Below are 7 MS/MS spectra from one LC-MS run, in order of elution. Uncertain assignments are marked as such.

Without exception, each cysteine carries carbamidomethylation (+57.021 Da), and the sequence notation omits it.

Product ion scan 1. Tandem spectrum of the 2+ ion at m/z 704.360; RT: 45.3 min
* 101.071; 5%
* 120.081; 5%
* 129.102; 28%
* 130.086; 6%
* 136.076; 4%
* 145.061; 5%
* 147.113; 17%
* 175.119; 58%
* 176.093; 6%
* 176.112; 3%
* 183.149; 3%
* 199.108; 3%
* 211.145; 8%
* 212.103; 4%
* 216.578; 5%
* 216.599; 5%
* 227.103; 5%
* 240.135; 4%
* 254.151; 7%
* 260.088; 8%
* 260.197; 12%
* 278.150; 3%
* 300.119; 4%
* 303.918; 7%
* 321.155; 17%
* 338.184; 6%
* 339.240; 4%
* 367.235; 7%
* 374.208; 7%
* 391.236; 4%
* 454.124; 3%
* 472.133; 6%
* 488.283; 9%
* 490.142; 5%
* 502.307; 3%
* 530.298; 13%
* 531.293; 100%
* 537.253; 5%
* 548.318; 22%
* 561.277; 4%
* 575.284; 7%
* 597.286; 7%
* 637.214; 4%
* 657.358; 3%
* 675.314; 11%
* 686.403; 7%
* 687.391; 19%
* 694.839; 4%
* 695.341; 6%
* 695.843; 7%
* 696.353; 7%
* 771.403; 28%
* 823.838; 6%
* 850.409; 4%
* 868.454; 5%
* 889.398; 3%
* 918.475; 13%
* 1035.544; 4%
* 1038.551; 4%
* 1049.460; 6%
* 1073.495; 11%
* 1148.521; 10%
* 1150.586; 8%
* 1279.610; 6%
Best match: KEDGQEYAQVIK
Confidence: strong
Modifications: none
Molecular formula: C61H98N16O22
Theoretical neutral mass: 1406.7042 Da
Intensity explained: 20%
Measured neutral mass: 1406.705 Da
Peak assignments:
y1-H2O: 129.102
y1: 147.113
y2: 260.197
b10: 1148.521
y10: 1150.586
precursor-NH3(2+): 695.843
precursor-H2O(2+): 695.341
b9: 1049.460
y11: 1279.610
y1-NH3: 130.086
imm(Q): 101.071
imm(Y): 136.076
b2-H2O: 240.135
y9: 1035.544

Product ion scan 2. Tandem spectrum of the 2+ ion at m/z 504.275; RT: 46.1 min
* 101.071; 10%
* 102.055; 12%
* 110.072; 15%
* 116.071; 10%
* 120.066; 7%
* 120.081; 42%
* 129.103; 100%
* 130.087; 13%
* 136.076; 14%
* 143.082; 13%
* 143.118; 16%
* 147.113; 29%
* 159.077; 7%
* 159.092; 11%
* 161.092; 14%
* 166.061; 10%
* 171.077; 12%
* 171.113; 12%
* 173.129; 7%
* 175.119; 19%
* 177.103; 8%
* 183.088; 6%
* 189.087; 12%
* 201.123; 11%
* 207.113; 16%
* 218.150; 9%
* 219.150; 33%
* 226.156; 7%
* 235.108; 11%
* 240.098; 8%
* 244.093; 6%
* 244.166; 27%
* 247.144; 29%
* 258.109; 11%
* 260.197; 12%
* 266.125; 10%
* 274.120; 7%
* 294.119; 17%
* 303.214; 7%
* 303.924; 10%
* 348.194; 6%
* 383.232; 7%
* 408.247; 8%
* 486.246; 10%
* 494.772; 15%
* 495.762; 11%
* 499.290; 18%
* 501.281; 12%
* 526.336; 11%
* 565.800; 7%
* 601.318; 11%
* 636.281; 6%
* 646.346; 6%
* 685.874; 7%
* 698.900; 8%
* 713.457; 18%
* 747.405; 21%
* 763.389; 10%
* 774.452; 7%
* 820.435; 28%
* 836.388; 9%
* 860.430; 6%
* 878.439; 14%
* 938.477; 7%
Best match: KMTFPGTPK selected as M+1
Confidence: very strong
Modifications: none
Molecular formula: C46H75N11O12S
Theoretical neutral mass: 1005.5317 Da
Intensity explained: 35%
Measured neutral mass: 1006.535 Da (M+1 peak)
Peak assignments:
y1-H2O: 129.103
imm(F): 120.081
y1: 147.113
y2: 244.166
y7: 747.405
y5: 499.290
precursor-H2O(2+): 494.772
y8: 878.439
y1-NH3: 130.087
b7: 763.389
y2-H2O: 226.156
y6: 646.346
b8: 860.430

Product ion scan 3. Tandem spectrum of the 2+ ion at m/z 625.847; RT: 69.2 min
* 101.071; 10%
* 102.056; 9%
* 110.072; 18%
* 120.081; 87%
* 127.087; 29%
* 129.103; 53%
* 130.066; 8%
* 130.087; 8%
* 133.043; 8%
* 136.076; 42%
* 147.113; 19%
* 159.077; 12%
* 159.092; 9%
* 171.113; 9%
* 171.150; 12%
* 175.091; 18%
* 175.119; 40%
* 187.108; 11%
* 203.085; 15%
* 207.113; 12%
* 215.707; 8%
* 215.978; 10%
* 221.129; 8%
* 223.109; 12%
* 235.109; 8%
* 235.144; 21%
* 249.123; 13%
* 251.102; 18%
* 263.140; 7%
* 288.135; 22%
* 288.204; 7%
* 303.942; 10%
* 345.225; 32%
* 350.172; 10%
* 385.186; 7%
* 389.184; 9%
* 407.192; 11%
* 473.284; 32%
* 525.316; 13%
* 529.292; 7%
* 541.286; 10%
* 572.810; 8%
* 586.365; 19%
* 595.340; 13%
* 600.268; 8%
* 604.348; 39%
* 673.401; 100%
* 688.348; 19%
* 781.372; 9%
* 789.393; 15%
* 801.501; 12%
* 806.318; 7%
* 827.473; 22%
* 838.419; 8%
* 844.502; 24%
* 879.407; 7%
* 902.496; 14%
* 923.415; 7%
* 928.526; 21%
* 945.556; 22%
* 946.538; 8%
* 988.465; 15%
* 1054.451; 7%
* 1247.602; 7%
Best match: ASFTK[Carbamyl]SLQGIR
Confidence: strong
Modifications: carbamylation on K5
Molecular formula: C54H91N17O17
Theoretical neutral mass: 1249.6779 Da
Intensity explained: 47%
Measured neutral mass: 1249.679 Da
Peak assignments:
y6: 673.401
imm(F): 120.081
y1: 175.119
y4: 473.284
y3: 345.225
y7: 844.502
y7-NH3: 827.473
y8: 945.556
b3-H2O: 288.135
y8-NH3: 928.526
y5: 586.365
int(FT): 249.123
int(SF-CO): 207.113
b2: 159.077
b4: 407.192
imm(Q): 101.071
int(GI): 171.113
b4-H2O: 389.184
int(FT-CO): 221.129
int(SF): 235.109
y2: 288.204

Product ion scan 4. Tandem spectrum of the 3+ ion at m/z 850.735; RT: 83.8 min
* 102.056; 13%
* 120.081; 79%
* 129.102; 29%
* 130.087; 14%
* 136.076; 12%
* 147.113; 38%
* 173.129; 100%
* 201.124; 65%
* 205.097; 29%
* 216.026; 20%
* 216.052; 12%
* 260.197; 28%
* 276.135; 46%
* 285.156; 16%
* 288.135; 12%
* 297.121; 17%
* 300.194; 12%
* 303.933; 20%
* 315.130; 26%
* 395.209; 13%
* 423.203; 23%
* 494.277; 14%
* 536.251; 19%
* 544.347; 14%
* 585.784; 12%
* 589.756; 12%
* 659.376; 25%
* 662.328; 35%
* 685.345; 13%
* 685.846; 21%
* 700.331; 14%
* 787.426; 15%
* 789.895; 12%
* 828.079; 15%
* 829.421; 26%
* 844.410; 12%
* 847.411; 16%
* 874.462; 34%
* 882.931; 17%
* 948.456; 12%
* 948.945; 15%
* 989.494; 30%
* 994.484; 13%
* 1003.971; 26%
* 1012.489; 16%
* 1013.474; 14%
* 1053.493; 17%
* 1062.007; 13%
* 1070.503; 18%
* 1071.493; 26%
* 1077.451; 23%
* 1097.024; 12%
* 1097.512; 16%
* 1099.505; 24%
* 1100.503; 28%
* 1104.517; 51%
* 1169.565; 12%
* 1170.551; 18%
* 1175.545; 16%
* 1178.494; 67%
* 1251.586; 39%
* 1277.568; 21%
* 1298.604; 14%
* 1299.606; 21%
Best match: SIVNN[Deamidated]GHSFNVEFDDSQDNAVLK
Confidence: moderate
Other candidates: SIVN[Deamidated]NGHSFNVEFDDSQDNAVLK (very weak); SIVNNGHSFN[Deamidated]VEFDDSQDNAVLK (very weak)
The site of the modification is ambiguous.
Measured neutral mass: 2549.183 Da
Peak assignments (top candidate):
a2: 173.129
imm(F): 120.081
b2: 201.124
y10: 1104.517
y11: 1251.586
y1: 147.113
y8: 874.462
y9: 989.494
y1-H2O: 129.102
y2: 260.197
b10: 1071.493
y6: 659.376
b12: 1299.606
b10(2+): 536.251
b11: 1170.551
b10-H2O: 1053.493
int(NAV): 285.156
y21(2+): 1175.545
y7: 787.426
y1-NH3: 130.087
y5: 544.347
imm(E): 102.056
b11(2+): 585.784
b3: 300.194

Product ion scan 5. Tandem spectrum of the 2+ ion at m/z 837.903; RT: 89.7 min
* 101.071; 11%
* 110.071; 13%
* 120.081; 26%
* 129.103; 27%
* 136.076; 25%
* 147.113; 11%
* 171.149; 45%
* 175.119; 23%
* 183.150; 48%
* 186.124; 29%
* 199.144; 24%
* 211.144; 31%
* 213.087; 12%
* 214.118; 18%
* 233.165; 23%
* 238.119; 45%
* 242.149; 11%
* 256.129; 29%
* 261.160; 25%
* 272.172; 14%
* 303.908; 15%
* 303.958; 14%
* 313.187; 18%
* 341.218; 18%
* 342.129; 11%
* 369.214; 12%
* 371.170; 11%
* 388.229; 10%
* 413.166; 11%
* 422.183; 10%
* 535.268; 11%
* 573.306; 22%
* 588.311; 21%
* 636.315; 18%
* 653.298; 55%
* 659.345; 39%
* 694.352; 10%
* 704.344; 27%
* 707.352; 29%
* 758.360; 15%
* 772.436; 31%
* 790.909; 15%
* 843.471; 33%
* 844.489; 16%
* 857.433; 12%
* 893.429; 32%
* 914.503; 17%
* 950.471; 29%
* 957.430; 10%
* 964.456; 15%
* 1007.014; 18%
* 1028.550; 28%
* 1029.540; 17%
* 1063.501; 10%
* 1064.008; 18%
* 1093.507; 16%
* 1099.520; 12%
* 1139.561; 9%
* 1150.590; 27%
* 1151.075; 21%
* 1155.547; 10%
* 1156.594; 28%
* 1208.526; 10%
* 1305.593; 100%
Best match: ASPLPDEAWATLSCR selected as M+1
Confidence: very strong
Modifications: only the fixed ones
Molecular formula: C72H112N20O24S
Theoretical neutral mass: 1672.7879 Da
Intensity explained: 33%
Measured neutral mass: 1673.791 Da (M+1 peak)
Peak assignments:
y11: 1305.593
y11(2+): 653.298
b3-H2O: 238.119
y7: 893.429
b3: 256.129
y6: 707.352
y1: 175.119
a4: 341.218
y5: 636.315
y9: 1093.507
y8: 964.456
y13(2+): 758.360
b4: 369.214
int(PDEA): 413.166
int(PDE): 342.129
y4: 535.268
y10: 1208.526
y3: 422.183

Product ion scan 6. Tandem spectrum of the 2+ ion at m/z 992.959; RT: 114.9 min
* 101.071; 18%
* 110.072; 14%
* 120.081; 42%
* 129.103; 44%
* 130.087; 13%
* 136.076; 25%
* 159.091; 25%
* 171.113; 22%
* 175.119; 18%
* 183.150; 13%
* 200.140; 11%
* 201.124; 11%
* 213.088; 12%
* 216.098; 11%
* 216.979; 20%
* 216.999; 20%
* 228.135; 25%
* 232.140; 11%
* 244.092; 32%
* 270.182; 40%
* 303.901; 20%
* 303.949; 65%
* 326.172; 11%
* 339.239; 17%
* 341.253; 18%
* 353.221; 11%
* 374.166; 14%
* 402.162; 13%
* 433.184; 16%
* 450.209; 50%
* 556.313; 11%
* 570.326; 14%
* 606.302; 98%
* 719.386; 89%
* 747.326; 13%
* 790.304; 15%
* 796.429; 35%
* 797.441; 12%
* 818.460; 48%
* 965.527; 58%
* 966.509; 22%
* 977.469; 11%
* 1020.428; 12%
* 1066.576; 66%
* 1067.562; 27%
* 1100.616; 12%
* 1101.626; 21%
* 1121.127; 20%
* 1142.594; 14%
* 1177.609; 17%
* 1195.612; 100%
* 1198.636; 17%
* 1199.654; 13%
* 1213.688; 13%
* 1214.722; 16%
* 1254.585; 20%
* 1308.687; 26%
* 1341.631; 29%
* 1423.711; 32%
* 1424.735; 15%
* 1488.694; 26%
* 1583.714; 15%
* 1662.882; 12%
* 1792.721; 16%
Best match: GTNECDIETFVLGVW[Dioxidation]GR
Confidence: strong
Modifications: dioxidation on W15
Molecular formula: C85H129N23O30S
Theoretical neutral mass: 1983.8996 Da
Intensity explained: 52%
Measured neutral mass: 1983.903 Da
Peak assignments:
y10: 1195.612
y5: 606.302
y6: 719.386
y9: 1066.576
y8: 965.527
y3: 450.209
y7: 818.460
imm(F): 120.081
int(VLG): 270.182
int(NE): 244.092
y12: 1423.711
y11: 1308.687
imm(W): 159.091
int(LG): 171.113
y1: 175.119
y10-H2O: 1177.609
y3-NH3: 433.184
b7: 790.304
a4: 374.166
b4: 402.162
y2: 232.140
int(TN): 216.098

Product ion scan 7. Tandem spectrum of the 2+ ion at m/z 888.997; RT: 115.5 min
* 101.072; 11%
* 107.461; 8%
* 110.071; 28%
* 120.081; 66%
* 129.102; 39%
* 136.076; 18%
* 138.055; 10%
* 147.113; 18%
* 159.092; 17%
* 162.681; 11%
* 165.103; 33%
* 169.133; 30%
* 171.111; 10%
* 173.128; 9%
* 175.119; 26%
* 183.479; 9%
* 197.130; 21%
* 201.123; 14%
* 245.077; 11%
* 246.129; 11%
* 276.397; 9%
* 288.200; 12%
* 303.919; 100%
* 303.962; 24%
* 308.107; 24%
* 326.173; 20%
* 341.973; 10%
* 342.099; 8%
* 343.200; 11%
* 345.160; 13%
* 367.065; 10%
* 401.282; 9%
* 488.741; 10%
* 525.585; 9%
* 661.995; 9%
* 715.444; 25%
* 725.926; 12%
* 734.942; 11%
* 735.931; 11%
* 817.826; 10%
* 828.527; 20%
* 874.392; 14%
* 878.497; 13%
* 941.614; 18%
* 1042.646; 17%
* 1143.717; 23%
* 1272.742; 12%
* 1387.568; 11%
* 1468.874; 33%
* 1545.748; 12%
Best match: FCPVETTLLTNVLLR selected as M+1
Confidence: very strong
Modifications: only the fixed ones
Molecular formula: C80H134N20O23S
Theoretical neutral mass: 1774.9651 Da
Intensity explained: 36%
Measured neutral mass: 1775.979 Da (M+1 peak)
Peak assignments:
imm(F): 120.081
y13: 1468.874
y1: 175.119
y6: 715.444
b2: 308.107
y10: 1143.717
int(PVE): 326.173
y7: 828.527
y8: 941.614
y9: 1042.646
y13-H2O(2+): 725.926
y11: 1272.742
y2: 288.200
y13(2+): 734.942
y3: 401.282

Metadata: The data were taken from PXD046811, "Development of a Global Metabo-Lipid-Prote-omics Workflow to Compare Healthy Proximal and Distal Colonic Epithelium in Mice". The specimen is from Mus musculus. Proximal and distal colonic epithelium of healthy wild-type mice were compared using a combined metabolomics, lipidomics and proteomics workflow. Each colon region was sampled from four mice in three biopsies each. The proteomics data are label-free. The sample: genotype: wild type; health: healthy. Peptides were generated by digestion with trypsin. Setup: Q Exactive HF-X, HCD.